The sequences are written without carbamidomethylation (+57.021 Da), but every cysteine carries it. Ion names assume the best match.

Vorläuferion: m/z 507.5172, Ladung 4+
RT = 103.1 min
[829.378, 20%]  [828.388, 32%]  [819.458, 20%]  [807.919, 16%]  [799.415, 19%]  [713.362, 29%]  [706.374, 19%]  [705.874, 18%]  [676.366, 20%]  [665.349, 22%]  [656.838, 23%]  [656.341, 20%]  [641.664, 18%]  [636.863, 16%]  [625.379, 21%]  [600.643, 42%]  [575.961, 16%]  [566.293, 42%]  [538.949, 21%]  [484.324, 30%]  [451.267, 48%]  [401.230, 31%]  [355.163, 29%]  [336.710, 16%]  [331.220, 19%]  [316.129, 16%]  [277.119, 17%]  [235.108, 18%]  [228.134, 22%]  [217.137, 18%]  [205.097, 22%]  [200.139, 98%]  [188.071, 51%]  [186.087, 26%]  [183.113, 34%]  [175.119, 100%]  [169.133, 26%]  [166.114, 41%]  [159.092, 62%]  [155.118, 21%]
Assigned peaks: y1 +R = 175.119; y2 +R = 331.220; y2²⁺ = 166.114; y5²⁺ +ILD = 336.710; y6²⁺ +E = 401.230; y11²⁺ = 665.349; y13²⁺ +WV = 807.919; y13³⁺ = 538.949; y15³⁺ +GQ = 600.643; b2 +NL = 228.134; y11-H2O²⁺ = 656.341; y11-NH3²⁺ = 656.838; y12-H2O²⁺ = 705.874; y12-NH3²⁺ = 706.374; y13-NH3²⁺ = 799.415; a2 = 200.139; internal GQ = 186.087; immonium W = 159.092
Candidate peptides:
#1 NLGQWVAGERDEILDRR, 90%
Calculated mass: 2026.0344 Da; Precursor mass error: +2.6 ppm; Share of listed intensity explained: 52%; Backbone bonds with an ion: 7 of 16; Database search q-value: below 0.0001; Protein: aspartate transaminase (SPO2144, Q5LRI4); Residues: 283-299; Organism: Ruegeria pomeroyi; Measured neutral mass: 2026.040 Da; Order not fixed by the main ion series: N1-L2, G3-Q4, W5-V6, A7-D11, I13-D15
Probable second peptide in the scan: MKDAIMDFDYLR [z=3] - y3 = 451.267; y4 = 566.293; y5 = 713.362; y6 = 828.388

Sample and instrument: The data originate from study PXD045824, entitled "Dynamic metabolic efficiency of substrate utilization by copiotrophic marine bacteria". Species listed for the study: Alteromonas macleodii and Ruegeria pomeroyi DSS-3. Sample details: strain: DSS-3; material: cells; medium: glucose + acetate. Protease: trypsin. These spectra were measured on Orbitrap Fusion.